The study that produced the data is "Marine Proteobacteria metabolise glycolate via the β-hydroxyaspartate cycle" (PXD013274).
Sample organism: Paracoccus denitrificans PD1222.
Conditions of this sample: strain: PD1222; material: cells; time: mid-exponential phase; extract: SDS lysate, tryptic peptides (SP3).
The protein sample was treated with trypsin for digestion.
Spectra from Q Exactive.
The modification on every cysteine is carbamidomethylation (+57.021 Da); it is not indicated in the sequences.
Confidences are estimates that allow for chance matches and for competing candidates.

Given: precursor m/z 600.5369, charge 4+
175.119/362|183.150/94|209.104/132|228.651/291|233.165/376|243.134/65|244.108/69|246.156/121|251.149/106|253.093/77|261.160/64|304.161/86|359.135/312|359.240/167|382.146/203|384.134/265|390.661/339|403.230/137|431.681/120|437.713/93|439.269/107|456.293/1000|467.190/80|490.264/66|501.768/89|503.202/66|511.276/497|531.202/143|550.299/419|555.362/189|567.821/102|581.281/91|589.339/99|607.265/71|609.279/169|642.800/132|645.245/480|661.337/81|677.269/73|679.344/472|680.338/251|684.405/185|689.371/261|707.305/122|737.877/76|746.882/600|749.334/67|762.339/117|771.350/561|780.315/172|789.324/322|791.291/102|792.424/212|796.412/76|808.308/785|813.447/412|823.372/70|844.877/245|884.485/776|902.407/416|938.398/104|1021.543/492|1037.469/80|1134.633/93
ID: MDHFNYVDGWLHAEEVPLAR (prob. 99%)
PTMs: none; Calculated monoisotopic mass: 2398.1165 Da; Precursor error: +0.9 ppm; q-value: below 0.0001; Neutral mass: 2398.118 Da; Order taken from the database: M1-H3, G9-W10
Matched peaks:
175.119/362 (y1)|183.150/94 (none)|209.104/132 (HA internal)|228.651/291 (y4 2+)|233.165/376 (none)|243.134/65 (none)|244.108/69 (GW internal)|246.156/121 (y2)|251.149/106 (LH internal)|253.093/77 (DH internal)|261.160/64 (none)|304.161/86 (none)|359.135/312 (DGW internal)|359.240/167 (y3)|382.146/203 (none)|384.134/265 (b3)|390.661/339 (none)|403.230/137 (none)|431.681/120 (none)|437.713/93 (none)|439.269/107 (y4-NH3)|456.293/1000 (y4)|467.190/80 (HAEE internal)|490.264/66 (none)|501.768/89 (none)|503.202/66 (none)|511.276/497 (y9 2+)|531.202/143 (b4)|550.299/419 (none)|555.362/189 (y5)|567.821/102 (y10 2+)|581.281/91 (none)|589.339/99 (none)|607.265/71 (none)|609.279/169 (none)|642.800/132 (none)|645.245/480 (b5)|661.337/81 (none)|677.269/73 (none)|679.344/472 (none)|680.338/251 (none)|684.405/185 (y6)|689.371/261 (y12 2+)|707.305/122 (none)|737.877/76 (y13-H2O 2+)|746.882/600 (y13 2+)|749.334/67 (none)|762.339/117 (none)|771.350/561 (none)|780.315/172 (a6)|789.324/322 (none)|791.291/102 (none)|792.424/212 (none)|796.412/76 (y14 2+)|808.308/785 (b6)|813.447/412 (y7)|823.372/70 (none)|844.877/245 (none)|884.485/776 (y8)|902.407/416 (none)|938.398/104 (none)|1021.543/492 (y9)|1037.469/80 (none)|1134.633/93 (y10)